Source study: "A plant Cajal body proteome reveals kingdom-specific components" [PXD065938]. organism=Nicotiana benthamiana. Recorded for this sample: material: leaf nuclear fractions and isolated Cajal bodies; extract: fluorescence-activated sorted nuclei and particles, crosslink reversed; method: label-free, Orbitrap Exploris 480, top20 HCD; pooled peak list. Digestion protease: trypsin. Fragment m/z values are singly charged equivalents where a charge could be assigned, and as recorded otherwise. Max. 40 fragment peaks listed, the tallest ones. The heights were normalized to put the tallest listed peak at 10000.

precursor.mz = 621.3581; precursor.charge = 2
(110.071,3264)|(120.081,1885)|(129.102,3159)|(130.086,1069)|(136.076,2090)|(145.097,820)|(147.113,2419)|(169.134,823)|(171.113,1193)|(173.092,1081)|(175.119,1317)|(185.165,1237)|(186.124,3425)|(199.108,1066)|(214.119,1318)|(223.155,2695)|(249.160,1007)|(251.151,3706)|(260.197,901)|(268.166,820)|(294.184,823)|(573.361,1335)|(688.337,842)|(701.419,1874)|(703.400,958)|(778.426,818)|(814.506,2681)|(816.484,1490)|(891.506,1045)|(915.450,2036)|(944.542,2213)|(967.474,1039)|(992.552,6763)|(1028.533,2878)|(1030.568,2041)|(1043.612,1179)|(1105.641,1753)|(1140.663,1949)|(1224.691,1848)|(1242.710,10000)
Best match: TPVQINEVTLK
Confidence: 99%
Molecular formula: C55H96N14O18 | Monoisotopic mass: 1240.7027 Da | Explained intensity: 22% | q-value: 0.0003 | Neutral mass: 1240.702 Da | Residues the ladder does not order: N6-T9
Fragment annotation:
ion	m/z
y1-H2O	129.102
y1-NH3	130.086
y1	147.113
a2	171.113
b2	199.108
y2	260.197
y6	703.400
y7	816.484
y8	944.542
y9	1043.612
y10	1140.663